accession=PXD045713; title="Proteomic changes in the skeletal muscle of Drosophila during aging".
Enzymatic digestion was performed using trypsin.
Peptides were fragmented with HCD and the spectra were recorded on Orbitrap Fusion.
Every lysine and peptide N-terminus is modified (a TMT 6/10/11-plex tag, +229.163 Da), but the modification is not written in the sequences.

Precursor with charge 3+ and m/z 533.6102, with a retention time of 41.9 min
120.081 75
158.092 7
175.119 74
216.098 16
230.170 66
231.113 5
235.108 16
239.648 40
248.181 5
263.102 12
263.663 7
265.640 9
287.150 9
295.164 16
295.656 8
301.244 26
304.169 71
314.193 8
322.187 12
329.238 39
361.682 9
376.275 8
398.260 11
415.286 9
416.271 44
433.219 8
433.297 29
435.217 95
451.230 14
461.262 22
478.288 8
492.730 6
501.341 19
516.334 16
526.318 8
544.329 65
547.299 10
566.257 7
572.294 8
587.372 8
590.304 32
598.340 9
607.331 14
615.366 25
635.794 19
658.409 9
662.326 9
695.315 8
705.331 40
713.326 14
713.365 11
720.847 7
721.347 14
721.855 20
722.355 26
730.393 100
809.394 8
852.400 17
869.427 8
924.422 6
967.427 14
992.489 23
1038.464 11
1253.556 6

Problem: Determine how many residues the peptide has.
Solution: Number of residues: 11.

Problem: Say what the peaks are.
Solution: 175.119: y1, 478.288: y3, 239.648: y3++, 607.331: y4, 304.169: y4++, 722.355: y5, 361.682: y5++, 869.427: y6, 435.217: y6++, 492.730: y7++, 635.794: y10++, 329.238: b1, 416.271: b2, 544.329: b3, 615.366: b4, 730.393: b5, 992.489: b7, 158.092: y1-NH3, 314.193: y2-NH3, 461.262: y3-NH3, 590.304: y4-NH3, 295.164: y4-H2O++, 295.656: y4-NH3++, 705.331: y5-NH3, 852.400: y6-NH3, 967.427: y7-NH3, 1038.464: y8-NH3, 1253.556: y10-NH3, 398.260: b2-H2O, 526.318: b3-H2O, 598.340: b4-NH3, 713.365: b5-NH3, 301.244: a1, 516.334: a3, 587.372: a4, 216.098: int SQ, 235.108: int DF-CO, 263.102: int DF, 433.219: int EFR, 120.081: immonium F, 230.170: whole tag

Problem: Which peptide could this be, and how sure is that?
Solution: VSQADFDEFRR, firm

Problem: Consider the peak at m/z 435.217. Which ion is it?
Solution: What appears at m/z 435.217 is y6++, namely the last 6 residues (FDEFRR), charge 2+.

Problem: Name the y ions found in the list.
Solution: y1, y3, y4, y5, y6, y7 and y10.

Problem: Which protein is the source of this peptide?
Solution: RE03738p (CG6231, Q8SX51), residues 286 to 296 (other genes whose proteins hold it: 1).

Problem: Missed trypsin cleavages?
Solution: Cleavage was missed after R10, for a total of 1.